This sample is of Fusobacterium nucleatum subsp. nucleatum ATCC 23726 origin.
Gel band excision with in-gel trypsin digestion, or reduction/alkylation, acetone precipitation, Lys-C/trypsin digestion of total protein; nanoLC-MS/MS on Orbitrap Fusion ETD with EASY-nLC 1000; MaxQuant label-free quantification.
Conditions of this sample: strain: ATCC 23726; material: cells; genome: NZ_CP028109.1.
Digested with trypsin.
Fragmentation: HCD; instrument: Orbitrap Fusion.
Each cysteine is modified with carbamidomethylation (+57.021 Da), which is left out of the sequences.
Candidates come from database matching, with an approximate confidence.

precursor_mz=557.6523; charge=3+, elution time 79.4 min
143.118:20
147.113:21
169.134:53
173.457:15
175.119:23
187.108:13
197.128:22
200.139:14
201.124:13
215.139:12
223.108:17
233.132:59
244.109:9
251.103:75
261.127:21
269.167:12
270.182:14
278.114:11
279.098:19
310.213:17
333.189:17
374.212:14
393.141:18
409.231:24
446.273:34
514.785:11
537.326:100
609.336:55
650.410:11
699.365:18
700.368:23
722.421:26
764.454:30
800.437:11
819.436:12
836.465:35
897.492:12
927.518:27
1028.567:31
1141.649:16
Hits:
1) M[+15.9949]LIGVLTYNIPHRK | high
Modifications: oxidation on M1
Error: +0.8 ppm
Bond coverage: 9 of 13
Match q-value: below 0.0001
Protein: phosphoribosylglycinamide formyltransferase 1 (purN, D5RFG8)
Position in protein: 1-14
Measured neutral mass: 1669.935 Da
Order not shown by the fragments: M1-L2, G4-V5, P11-R13
Interpreted peaks:
143.118:20 = none
147.113:21 = y1
169.134:53 = none
173.457:15 = none
175.119:23 = none
187.108:13 = none
197.128:22 = b2-CH4SO
200.139:14 = none
201.124:13 = none
215.139:12 = none
223.108:17 = none
233.132:59 = a2
244.109:9 = none
251.103:75 = none
261.127:21 = b2
269.167:12 = y4^2
270.182:14 = int(IGV)
278.114:11 = none
279.098:19 = none
310.213:17 = b3-CH4SO
333.189:17 = none
374.212:14 = b3
393.141:18 = none
409.231:24 = none
446.273:34 = none
514.785:11 = y8^2
537.326:100 = y4
609.336:55 = none
650.410:11 = y5
699.365:18 = none
700.368:23 = none
722.421:26 = none
764.454:30 = y6
800.437:11 = none
819.436:12 = none
836.465:35 = none
897.492:12 = none
927.518:27 = y7
1028.567:31 = y8
1141.649:16 = y9